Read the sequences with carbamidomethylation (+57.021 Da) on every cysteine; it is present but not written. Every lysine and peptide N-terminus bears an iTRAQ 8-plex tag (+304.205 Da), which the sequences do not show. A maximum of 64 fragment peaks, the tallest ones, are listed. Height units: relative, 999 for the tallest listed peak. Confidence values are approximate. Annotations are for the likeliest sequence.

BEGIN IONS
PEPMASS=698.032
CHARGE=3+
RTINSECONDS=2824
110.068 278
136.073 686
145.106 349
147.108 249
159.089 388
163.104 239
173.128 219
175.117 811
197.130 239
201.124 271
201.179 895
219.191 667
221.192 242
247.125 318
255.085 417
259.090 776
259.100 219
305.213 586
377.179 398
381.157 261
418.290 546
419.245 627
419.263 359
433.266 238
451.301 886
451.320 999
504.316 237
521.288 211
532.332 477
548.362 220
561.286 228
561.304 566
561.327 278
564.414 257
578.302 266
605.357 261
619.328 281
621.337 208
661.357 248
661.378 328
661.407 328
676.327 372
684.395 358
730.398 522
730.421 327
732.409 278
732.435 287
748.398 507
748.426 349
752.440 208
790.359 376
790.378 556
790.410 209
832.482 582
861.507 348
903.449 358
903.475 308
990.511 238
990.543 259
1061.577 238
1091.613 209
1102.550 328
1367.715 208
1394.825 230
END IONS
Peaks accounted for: 175.117: y1 +R, 377.179: y3 +SD, 561.304: y5 +AL, 676.327: y6 +D, 790.378: y7 +N, 903.449: y8 +L, 1102.550: y10 +AQ, 419.263: b1 +N, 532.332: b2 +I, 661.378: b3 +E, 748.426: b4 +S, 861.507: b5 +L, 990.543: b6 +E, 1061.577: b7 +A, 730.398: b4-H2O, 305.213: tag ion
Peptide candidates:
* NIESLEAQLNDALSDR	0.99
Elemental formula: C80[13C]7H146N25[15N]O33
Source protein: GRIP domain-containing protein (Ahy_Scaffold1g107190, A0A444WUU4)
Observed mass: 2091.074 Da
Order not fixed by the main ion series: A12-L13, S14-D15

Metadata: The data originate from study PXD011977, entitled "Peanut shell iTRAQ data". Species: Arachis hypogaea. Sample details: run type: fraction series; material: shell; extract: high-pH reversed-phase peptide fraction; itraq channels: mixed treatment conditions. enzyme=trypsin. Acquisition instrument: TripleTOF 5600.